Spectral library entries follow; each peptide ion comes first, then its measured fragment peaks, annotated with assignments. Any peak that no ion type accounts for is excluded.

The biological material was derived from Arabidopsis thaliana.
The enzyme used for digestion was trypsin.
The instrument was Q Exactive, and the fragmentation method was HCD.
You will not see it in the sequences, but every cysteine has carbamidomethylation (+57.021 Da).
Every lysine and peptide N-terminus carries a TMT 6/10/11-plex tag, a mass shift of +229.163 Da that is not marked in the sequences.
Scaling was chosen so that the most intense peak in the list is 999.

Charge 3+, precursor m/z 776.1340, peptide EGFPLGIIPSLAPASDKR
120.082 411 Imm-F
175.121 151 y1
183.153 87 int. PL-28
185.095 113 int. PS
211.148 84 int. PL
230.173 651 whole tag
266.696 423 y2^2
268.170 141 int. PLG
298.180 126 int. IPS
331.223 92 a1
416.238 169 b2
451.775 153 y6^2
487.301 113 y7^2
532.386 344 y2
535.316 205 a3
563.310 656 b3
635.877 428 y10^2
773.458 154 b5
830.472 999 b6
885.510 157 y6-17
902.531 397 y6
915.555 197 a7
943.561 519 b7
973.582 155 y7
1056.647 309 b8
1057.638 172 b8 13C
1086.651 131 y8
1173.680 111 y9
1253.734 178 y10-17
1270.743 742 y10
1383.826 99 y11
ID confidence: 99%

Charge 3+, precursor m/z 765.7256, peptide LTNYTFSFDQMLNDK
120.080 999 Imm-F
136.075 204 Imm-Y
207.111 155 int. FS-28
217.097 52 int. FS-18
230.169 462 whole tag
235.106 160 int. FS
244.091 107 int. DQ
263.101 59 int. FD
343.252 80 b1
350.133 73 int. SFD
376.274 582 y1
444.301 56 b2
491.300 170 y2
558.341 240 b3
605.343 411 y3
693.411 87 a4
718.426 270 y4
721.404 282 b4
794.453 41 a5
804.442 151 b5-18
822.452 303 b5
849.466 102 y5
941.537 43 a6
951.510 39 b6-18
952.517 41 b6-18 13C
969.521 125 b6
970.525 147 b6 13C
1038.538 114 b7-18
1039.543 128 b7-18 13C
1056.556 111 b7
1057.557 130 b7 13C
1318.656 54 b9
1319.648 86 b9 13C
ID confidence: 99%

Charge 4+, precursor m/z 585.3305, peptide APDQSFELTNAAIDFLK
120.082 999 Imm-F
229.121 63 int. ID
230.173 286 whole tag
235.109 63 int. SF
277.123 93 int. FE
287.139 81 int. TNA
301.210 157 b1
341.150 67 int. PDQ
376.280 797 y1
489.366 555 y2
513.292 273 b3
636.438 204 y3
641.357 175 b4
700.396 54 a5
710.378 180 b5-18
728.386 318 b5
751.467 300 y4
875.458 112 b6
1004.504 129 b7
1005.520 107 b7 13C
ID confidence: 99%

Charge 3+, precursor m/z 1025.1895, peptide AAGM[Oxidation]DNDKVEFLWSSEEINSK
159.092 93 Imm-W
230.169 999 whole tag
273.212 130 a1
301.206 197 b1
344.248 69 a2
372.243 104 b2
376.275 218 y1
463.304 219 y2
577.349 308 y3
627.324 191 b5-64
690.430 181 y4
691.442 76 y4 13C
753.393 126 b10^2
819.477 120 y5
826.927 84 b11^2
856.394 219 b7-64
948.515 89 y6
1035.559 141 y7
1077.599 87 y14^2
1078.094 161 y14^2 13C
1122.575 284 y8
1192.614 104 b17^2
1193.131 72 b17^2 13C
1308.669 135 y9
1697.873 73 y12
ID confidence: 99%

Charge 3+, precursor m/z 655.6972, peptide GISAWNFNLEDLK
120.080 999 Imm-F
159.091 445 Imm-W
230.169 551 whole tag
376.276 594 y1
487.304 170 b3
489.360 465 y2
558.342 645 b4
604.383 222 y3
733.430 359 y4
744.420 334 b5
846.506 145 y5
858.466 475 b6
ID confidence: 99%